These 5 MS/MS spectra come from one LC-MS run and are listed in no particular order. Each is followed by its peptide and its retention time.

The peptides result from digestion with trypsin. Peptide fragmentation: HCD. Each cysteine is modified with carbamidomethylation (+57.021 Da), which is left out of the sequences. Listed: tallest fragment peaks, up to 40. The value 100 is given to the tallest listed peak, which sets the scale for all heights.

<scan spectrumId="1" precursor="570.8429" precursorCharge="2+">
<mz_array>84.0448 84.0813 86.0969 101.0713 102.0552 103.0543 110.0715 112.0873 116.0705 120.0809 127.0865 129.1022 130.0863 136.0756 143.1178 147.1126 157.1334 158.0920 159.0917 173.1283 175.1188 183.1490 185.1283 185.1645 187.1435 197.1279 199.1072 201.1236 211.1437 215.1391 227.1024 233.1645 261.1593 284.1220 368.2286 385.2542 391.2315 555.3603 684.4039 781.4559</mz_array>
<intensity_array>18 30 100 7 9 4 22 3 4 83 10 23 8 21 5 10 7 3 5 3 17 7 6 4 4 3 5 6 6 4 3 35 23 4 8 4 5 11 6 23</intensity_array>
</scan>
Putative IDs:
  IFVPEGLPLR (high, 99%)
Ions assigned:
- E-H2O immonium, 84.04
- L/I immonium, 86.10
- E immonium, 102.06
- R-NH3 immonium, 112.09
- F immonium, 120.08
- y(1)-NH3, 158.09
- y(1), 175.12
- internal-LP-CO, 183.15
- internal-VP, 197.13
- internal-PE-CO, 199.11
- internal-LP, 211.14
- internal-PE, 227.10
- a(2), 233.16
- b(2), 261.16
- internal-PEG, 284.12
- y(3)-NH3, 368.23
- y(3), 385.25
- y(7)++, 391.23
- y(5), 555.36
- y(6), 684.40
- y(7), 781.46
RT: 50.5 min

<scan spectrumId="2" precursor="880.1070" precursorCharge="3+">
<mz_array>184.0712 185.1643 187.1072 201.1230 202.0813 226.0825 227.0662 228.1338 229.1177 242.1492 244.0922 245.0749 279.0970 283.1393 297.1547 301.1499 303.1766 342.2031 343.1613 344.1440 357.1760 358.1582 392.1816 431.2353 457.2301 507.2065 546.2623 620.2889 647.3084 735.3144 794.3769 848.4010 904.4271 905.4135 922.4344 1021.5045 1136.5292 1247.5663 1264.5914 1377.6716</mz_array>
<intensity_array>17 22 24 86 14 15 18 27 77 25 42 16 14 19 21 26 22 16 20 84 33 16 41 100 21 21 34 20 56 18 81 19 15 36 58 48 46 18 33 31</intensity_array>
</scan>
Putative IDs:
  VEDLYDLINSVIQDVQFTDQQR (high, 99%)
Ions assigned:
- internal-NS-H2O, 184.07
- internal-SV, 187.11
- a(2), 201.12
- internal-NS, 202.08
- internal-ED-H2O, 227.07
- internal-IN, 228.13
- b(2), 229.12
- internal-IQ, 242.15
- internal-QD, 244.09
- internal-ED, 245.07
- internal-YD, 279.10
- internal-NSV-H2O, 283.14
- internal-NSV, 301.15
- y(2), 303.18
- internal-DLI, 342.20
- internal-QDV, 343.16
- b(3), 344.14
- internal-IQD, 357.18
- internal-EDL, 358.16
- internal-DLY, 392.18
- y(3), 431.24
- b(4), 457.23
- internal-DLYD, 507.21
- y(4), 546.26
- b(5), 620.29
- y(5), 647.31
- b(6), 735.31
- y(6), 794.38
- b(7), 848.40
- y(7)-H2O, 904.43
- y(7)-NH3, 905.41
- y(7), 922.43
- y(8), 1021.50
- y(9), 1136.53
- y(10)-NH3, 1247.57
- y(10), 1264.59
- y(11), 1377.67
RT: 76.4 min

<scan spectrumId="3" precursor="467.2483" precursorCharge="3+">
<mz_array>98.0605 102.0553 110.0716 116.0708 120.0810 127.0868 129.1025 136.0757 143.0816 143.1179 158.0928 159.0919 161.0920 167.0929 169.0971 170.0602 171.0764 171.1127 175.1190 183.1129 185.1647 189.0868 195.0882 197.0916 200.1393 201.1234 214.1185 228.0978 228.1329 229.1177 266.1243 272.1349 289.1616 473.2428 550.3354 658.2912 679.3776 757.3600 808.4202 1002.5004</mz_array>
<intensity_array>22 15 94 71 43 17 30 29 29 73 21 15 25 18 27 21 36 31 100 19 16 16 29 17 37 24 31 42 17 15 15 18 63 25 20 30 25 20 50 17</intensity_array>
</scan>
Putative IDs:
  VNLAGHEEYIVR (high, 99%)
Ions assigned:
- E immonium, 102.06
- H immonium, 110.07
- Y immonium, 136.08
- y(1)-NH3, 158.09
- y(1), 175.12
- b(2)-NH3, 197.09
- b(2), 214.12
- internal-AGH, 266.12
- y(7)++, 473.24
- y(4), 550.34
- y(5), 679.38
- y(6), 808.42
- y(8), 1002.50
RT: 26.7 min

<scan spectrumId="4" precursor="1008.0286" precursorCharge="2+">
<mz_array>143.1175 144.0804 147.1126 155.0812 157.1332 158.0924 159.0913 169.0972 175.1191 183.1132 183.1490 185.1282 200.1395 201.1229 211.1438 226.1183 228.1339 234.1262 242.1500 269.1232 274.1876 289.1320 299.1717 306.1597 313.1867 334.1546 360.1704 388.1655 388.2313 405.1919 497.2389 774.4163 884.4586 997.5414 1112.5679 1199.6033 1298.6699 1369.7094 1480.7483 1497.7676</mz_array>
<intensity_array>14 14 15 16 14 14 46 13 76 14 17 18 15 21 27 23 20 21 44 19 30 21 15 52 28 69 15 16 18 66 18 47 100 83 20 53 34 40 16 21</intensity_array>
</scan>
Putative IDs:
  WFALQAVSDIPGNVENVR (fairly high, 90%)
Ions assigned:
- internal-PG, 155.08
- internal-AL-CO, 157.13
- y(1)-NH3, 158.09
- W immonium, 159.09
- y(1), 175.12
- internal-IP-CO, 183.15
- internal-AL, 185.13
- internal-IP, 211.14
- internal-LQ, 242.15
- internal-PGN, 269.12
- y(2), 274.19
- internal-QAV, 299.17
- a(2), 306.16
- internal-ALQ, 313.19
- b(2), 334.15
- y(3), 388.23
- b(3), 405.19
- internal-PGNVE, 497.24
- y(8), 884.46
- y(9), 997.54
- y(10), 1112.57
- y(11), 1199.60
- y(12), 1298.67
- y(13), 1369.71
- b(14)-H2O, 1480.75
- y(14), 1497.77
RT: 65.0 min

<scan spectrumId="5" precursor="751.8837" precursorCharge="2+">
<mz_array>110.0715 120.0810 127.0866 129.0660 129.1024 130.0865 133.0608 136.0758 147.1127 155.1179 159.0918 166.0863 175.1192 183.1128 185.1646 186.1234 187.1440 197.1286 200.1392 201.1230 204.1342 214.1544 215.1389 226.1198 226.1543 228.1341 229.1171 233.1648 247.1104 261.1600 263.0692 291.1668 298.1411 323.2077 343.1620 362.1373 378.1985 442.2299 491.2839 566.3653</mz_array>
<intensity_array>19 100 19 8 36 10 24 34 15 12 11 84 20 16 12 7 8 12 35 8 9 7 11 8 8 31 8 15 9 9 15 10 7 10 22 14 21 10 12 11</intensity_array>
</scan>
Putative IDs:
  VM(ox)DFGSVFLLSSGK (high, 99%)
Ions assigned:
- F immonium, 120.08
- y(1)-H2O, 129.10
- y(1)-NH3, 130.09
- y(1), 147.11
- b(2)-CH4SO, 183.11
- y(2)-H2O, 186.12
- y(2), 204.13
- b(2), 247.11
- y(3), 291.17
- b(3)-CH4SO, 298.14
- b(3), 362.14
- y(4), 378.20
- y(5), 491.28
RT: 59.3 min